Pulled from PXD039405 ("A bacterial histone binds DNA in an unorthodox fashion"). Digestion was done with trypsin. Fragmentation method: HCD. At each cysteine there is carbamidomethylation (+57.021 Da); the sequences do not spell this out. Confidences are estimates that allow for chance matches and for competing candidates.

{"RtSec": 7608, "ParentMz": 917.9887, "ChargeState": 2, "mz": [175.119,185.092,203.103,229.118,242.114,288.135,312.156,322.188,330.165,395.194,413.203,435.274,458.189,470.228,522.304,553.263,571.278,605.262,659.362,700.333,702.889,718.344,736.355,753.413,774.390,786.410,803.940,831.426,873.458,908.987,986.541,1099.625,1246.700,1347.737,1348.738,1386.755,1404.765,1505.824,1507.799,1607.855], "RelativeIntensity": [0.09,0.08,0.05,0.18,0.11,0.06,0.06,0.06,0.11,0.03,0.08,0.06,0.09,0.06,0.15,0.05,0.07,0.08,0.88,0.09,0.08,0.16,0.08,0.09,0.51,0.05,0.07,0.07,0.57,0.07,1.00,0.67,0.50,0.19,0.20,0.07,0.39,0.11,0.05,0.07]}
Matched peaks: [(175.119, "y1"), (322.188, "y2"), (435.274, "y3"), (522.304, "y4"), (659.362, "y5"), (774.390, "y6"), (873.458, "y7"), (986.541, "y8"), (1099.625, "y9"), (1246.700, "y10"), (1347.737, "y11"), (1404.765, "y12"), (702.889, "y12²⁺"), (1505.824, "y13"), (753.413, "y13²⁺"), (803.940, "y14²⁺"), (229.118, "b2"), (330.165, "b3"), (736.355, "b7"), (1386.755, "y12-H2O"), (312.156, "b3-H2O"), (413.203, "b4-H2O"), (470.228, "b5-H2O"), (571.278, "b6-H2O"), (718.344, "b7-H2O"), (831.426, "b8-H2O"), (908.987, "prec-H2O²⁺"), (185.092, "int(TT-H2O)"), (203.103, "int(TT)"), (1348.738, "y11 iso1")]
Best match: LDTTGTFILVDHSIFR
Probability correct: 0.99
Alternatives: none close
PTMs: none
Share of listed intensity explained: 91%
Backbone bonds with an ion: 14 of 15
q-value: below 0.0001